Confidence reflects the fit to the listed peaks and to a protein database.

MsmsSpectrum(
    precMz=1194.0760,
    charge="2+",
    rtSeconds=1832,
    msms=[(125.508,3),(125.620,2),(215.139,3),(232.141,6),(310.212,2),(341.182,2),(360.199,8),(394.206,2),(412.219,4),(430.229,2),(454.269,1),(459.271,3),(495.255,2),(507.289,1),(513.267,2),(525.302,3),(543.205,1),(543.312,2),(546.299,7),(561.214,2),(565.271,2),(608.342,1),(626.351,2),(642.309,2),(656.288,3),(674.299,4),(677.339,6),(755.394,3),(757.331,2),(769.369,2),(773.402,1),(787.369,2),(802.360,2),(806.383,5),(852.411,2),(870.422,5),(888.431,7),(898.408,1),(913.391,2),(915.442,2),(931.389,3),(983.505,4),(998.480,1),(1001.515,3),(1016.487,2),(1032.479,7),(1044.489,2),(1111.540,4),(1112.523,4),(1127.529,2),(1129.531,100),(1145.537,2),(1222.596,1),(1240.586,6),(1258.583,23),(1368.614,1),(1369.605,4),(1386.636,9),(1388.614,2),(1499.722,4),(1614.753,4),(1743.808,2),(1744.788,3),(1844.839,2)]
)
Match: ITIGSATEDLQEPPEEMSVQGR (99%)
Modified residues: none
Intensity explained: 73%
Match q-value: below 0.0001
From protein: Cell shape-determining protein MreB (mreB, F0RCD1)
Protein positions: 215-236
Residues the ladder does not order: I1-T2, I3-A6, T7-E8, P14-E15, G21-R22
Matched peaks: 215.139 [b2], 232.141 [y2], 310.212 [b3-H2O], 360.199 [y3], 454.269 [b5-H2O], 459.271 [y4], 525.302 [b6-H2O], 543.312 [b6], 546.299 [y5], 626.351 [b7-H2O], 677.339 [y6], 755.394 [b8-H2O], 773.402 [b8], 806.383 [y7], 870.422 [b9-H2O], 888.431 [b9], 983.505 [b10-H2O], 1001.515 [b10], 1032.479 [y9], 1129.531 [y10], 1258.583 [y11], 1368.614 [y12-H2O], 1369.605 [y12-NH3], 1386.636 [y12], 1499.722 [y13], 1614.753 [y14], 1844.839 [y16]

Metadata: The study covers Cellulophaga lytica and Pseudosulfitobacter pseudonitzschiae. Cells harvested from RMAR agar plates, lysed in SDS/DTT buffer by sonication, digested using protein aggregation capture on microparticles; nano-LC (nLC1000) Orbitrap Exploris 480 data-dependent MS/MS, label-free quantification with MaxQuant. Conditions of this sample: material: cells from agar colonies; medium: RMAR agar (1.2% agar). Proteins were cut into peptides with trypsin. Spectra from Orbitrap Exploris 480, fragmentation method HCD.